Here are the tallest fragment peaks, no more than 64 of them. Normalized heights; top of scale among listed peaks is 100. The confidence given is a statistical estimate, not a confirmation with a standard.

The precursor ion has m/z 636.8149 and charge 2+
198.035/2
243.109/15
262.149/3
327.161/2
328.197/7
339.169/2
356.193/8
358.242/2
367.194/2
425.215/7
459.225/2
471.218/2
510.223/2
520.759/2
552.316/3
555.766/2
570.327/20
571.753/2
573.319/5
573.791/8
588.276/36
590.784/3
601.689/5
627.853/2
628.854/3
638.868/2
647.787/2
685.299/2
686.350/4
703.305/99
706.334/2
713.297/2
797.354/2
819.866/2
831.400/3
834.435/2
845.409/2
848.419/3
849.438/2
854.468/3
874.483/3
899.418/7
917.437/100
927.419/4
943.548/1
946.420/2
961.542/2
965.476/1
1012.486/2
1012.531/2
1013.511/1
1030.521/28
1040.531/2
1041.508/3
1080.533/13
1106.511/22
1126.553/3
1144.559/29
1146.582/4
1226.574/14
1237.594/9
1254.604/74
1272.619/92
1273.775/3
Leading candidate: GANLK(hib)DYYSR
Match probability: 90%
Modified residues: hydroxyisobutyrylation on K5; Elemental formula: C56H85N15O19; Monoisotopic mass: 1271.6146 Da; Error: +0.5 ppm; Intensity explained: 67%; Protein: ATP-dependent RNA helicase A (Dhx9, O70133); Position in protein: 144-153; Organism: Mus musculus
Ions assigned:
262.149,y2
425.215,y3
588.276,y4
703.305,y5
917.437,y6
459.225,y6++
1030.521,y7
1144.559,y8
243.109,b3
356.193,b4
570.327,b5
848.419,b7
685.299,y5-H2O
899.418,y6-H2O
1126.553,y8-H2O
339.169,b4-NH3
552.316,b5-H2O
831.400,b7-NH3
328.197,a4
1272.619,prec

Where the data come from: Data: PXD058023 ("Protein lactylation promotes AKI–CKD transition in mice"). The sample was sourced from Mus musculus. Sample conditions: material: kidney. Digestion was done with trypsin. The instrument used was timsTOF Pro. The software merged each recognised isotope cluster into one peak at charge 1.